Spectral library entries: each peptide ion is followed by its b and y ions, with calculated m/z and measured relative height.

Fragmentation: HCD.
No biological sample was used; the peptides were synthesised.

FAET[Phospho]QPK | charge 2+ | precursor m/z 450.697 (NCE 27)
147.113  7% (y1)
219.113  79% (b2)
244.166  37% (y2)
348.155  7% (b3)
372.224  8% (y3)
377.163  9% (y6 2+)
553.238  5% (y4)
682.281  46% (y5)
753.318  100% (y6)

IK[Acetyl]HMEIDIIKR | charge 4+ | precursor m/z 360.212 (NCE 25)
175.119  9% (y1)
208.653  2% (y3 2+)
211.132  3% (b3 2+)
265.195  21% (y4 2+)
303.214  35% (y2)
322.708  5% (y5 2+)
339.864  5% (y8 3+)
341.173  7% (b5 2+)
379.250  10% (y6 2+)
385.550  9% (y9 3+)
397.715  39% (b6 2+)
416.298  26% (y3)
421.256  14% (b3)
442.252  100% (y10 3+)
443.771  8% (y7 2+)
455.229  23% (b7 2+)
509.292  10% (y8 2+)
529.382  8% (y4)
577.821  11% (y9 2+)
644.409  12% (y5)
681.339  8% (b5)
757.493  3% (y6)
794.423  36% (b6)
909.450  13% (b7)

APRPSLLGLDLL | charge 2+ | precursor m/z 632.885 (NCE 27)
132.102  4% (y1)
245.186  19% (y2)
325.198  5% (b3)
360.213  3% (y3)
368.229  2% (b7 2+)
396.740  7% (b8 2+)
453.282  12% (b9 2+)
510.795  93% (b10 2+)
530.318  1% (y5)
567.338  23% (b11 2+)
622.367  12% (b6)
643.403  2% (y6)
735.451  31% (b7)
792.473  21% (b8)
905.557  24% (b9)
940.571  3% (y9)
1020.584  100% (b10)
1133.668  10% (b11)

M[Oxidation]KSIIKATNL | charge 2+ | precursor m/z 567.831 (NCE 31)
132.102  5% (y1)
246.145  28% (y2)
276.138  76% (b2)
347.193  8% (y3)
363.170  22% (b3)
445.262  11% (b8 2+)
476.254  17% (b4)
502.284  21% (b9 2+)
546.325  52% (y5)
589.338  27% (b5)
659.409  51% (y6)
717.433  9% (b6)
772.493  28% (y7)
788.470  16% (b7)
859.525  100% (y8)
889.518  12% (b8)
987.620  10% (y9)

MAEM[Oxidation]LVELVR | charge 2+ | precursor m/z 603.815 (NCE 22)
175.119  54% (y1)
203.085  50% (b2)
274.187  30% (y2)
332.127  34% (b3)
364.737  2% (y6 2+)
387.271  34% (y3)
438.255  9% (y7 2+)
479.163  29% (b4)
502.776  87% (y8 2+)
516.314  100% (y4)
538.294  46% (y9 2+)
592.247  34% (b5)
615.382  94% (y5)
691.315  33% (b6)
728.466  56% (y6)
820.358  12% (b7)
875.502  49% (y7)
933.442  16% (b8)
1004.544  49% (y8)
1032.510  22% (b9)
1075.582  26% (y9)

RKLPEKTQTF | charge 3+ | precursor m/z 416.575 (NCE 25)
166.086  85% (y1)
199.647  8% (b3 2+)
248.174  8% (b4 2+)
267.134  31% (y2)
285.203  11% (b2)
312.695  7% (b5 2+)
376.742  8% (b6 2+)
398.287  38% (b3)
425.719  28% (y7 2+)
427.266  12% (b7 2+)
491.296  43% (b8 2+)
541.819  100% (b9 2+)
624.335  7% (y5)
752.478  8% (b6)
753.378  10% (y6)
850.430  10% (y7)
853.525  5% (b7)